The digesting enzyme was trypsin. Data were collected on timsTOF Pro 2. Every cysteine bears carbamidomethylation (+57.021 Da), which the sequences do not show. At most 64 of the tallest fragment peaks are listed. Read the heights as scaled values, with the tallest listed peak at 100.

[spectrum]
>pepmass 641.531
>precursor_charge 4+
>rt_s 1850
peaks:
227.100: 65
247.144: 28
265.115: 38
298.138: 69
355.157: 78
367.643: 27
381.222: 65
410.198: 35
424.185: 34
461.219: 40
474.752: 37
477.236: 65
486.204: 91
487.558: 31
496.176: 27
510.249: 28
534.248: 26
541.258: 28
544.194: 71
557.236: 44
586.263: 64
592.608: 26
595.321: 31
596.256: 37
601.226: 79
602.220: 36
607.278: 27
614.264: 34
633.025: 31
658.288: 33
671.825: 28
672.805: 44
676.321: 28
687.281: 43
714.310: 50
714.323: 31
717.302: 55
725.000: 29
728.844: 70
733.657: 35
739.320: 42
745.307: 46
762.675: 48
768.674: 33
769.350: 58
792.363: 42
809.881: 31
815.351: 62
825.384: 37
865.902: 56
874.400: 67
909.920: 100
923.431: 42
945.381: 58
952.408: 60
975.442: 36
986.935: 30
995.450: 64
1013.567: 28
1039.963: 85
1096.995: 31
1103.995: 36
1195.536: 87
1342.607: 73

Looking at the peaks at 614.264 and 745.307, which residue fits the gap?
A difference of 131.043 is observed; it matches methionine (M), residue mass 131.040.

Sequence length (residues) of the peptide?
Peptide length = 24 residues.

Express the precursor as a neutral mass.
Result 2562.095 Da; calc: (m/z − 1.00728) × 4.

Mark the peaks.
544.194 is y5 | 601.226 is y6 | 714.310 is y7 | 815.351 is y8 | 952.408 is y9 | 1195.536 is y11 | 1342.607 is y12 | 809.881 is y14^2 | 874.400 is y15^2 | 909.920 is y16^2 | 975.442 is y17^2 | 1103.995 is y20^2 | 768.674 is y21^3 | 792.363 is y22^3 | 486.204 is b5 | 557.236 is b6 | 614.264 is b7 | 745.307 is b8 | 945.381 is b10 | 995.450 is y18-NH3^2 | 596.256 is b7-H2O | 865.902 is b16-H2O^2 | 298.138 is internal APE | 477.236 is internal AEYL

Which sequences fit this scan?
MGAPEAGMAEYLFDKHTLGHGDES
Confidence in the match: high

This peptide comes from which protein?
Ferritin heavy chain (Fth1, P09528), residues 159 to 182.

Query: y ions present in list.
y5, y6, y7, y8, y9, y11, y12, y14, y15, y16, y17, y20, y21 and y22.

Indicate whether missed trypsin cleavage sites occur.
Yes; the enzyme missed 1, after K15.